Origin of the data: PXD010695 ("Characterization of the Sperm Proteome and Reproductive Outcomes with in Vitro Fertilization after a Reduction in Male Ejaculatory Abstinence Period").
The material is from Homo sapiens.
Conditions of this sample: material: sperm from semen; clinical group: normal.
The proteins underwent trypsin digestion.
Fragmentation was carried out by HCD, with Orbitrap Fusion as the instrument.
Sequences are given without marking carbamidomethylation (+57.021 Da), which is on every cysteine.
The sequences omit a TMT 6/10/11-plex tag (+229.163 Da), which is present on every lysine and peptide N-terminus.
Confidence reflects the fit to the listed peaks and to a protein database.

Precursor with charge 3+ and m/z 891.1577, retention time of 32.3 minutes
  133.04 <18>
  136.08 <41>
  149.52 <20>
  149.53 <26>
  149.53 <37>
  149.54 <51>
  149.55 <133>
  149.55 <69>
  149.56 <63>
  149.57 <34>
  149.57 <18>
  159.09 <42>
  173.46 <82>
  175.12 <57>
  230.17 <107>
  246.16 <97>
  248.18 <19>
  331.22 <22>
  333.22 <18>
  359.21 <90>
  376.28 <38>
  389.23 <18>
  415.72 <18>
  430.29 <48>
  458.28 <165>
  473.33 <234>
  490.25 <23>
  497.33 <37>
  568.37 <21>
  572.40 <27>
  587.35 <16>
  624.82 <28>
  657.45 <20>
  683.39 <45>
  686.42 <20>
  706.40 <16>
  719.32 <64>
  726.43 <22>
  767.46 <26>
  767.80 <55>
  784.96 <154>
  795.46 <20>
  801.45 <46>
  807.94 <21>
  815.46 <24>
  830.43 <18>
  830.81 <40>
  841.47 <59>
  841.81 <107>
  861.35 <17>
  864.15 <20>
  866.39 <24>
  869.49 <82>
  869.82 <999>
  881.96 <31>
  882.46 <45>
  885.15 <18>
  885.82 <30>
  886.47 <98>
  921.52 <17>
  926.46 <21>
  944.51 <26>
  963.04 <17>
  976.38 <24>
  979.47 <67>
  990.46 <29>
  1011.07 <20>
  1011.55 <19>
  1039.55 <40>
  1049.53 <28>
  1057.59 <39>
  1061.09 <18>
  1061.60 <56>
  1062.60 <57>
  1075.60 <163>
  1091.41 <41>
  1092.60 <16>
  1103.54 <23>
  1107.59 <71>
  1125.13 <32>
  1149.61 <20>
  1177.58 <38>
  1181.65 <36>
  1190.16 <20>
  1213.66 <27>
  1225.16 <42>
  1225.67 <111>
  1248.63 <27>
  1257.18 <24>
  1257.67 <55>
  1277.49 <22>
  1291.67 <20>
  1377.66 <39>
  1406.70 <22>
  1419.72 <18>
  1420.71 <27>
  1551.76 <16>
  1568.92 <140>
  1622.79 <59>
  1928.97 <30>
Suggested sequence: EVPQM[+15.9949]CIPGKIEEVVLEAR (0.99)
Molecular formula: C111[13C]8H201N27[15N]2O35S2; Residues whose order the peaks leave open: P3-Q4, P8-K10, L16-E17
Fragment matches:
* 869.82 = prec-CH4SO 3+
* 458.28 = b2
* 1075.60 = y17-CH4SO 2+
* 784.96 = y12 2+
* 1568.92 = y12
* 230.17 = whole tag
* 246.16 = y2
* 359.21 = b1
* 1107.59 = y17 2+
* 175.12 = y1
* 430.29 = a2
* 683.39 = b4
* 1039.55 = b7-CH4SO
* 1057.59 = y9
* 990.46 = b6
* 1213.66 = b17 2+
* 944.51 = y8
* 815.46 = y7
* 1103.54 = b7
* 331.22 = a1
* 807.94 = b10 2+
* 926.46 = b6-CH4SO
* 686.42 = y6
* 885.15 = prec-H2O 3+
* 830.43 = b5
* 133.04 = imm. C(cam)
* 921.52 = y14 2+
* 587.35 = y5
* 1092.60 = b15 2+
Probable co-eluting peptide: MENDFLPSLELSR, charge 2, m/z 890.46; its peaks: b2 490.25, b4 719.32, y7 801.45, b5 866.39, b6 979.47, y9 1061.60, y12 1419.72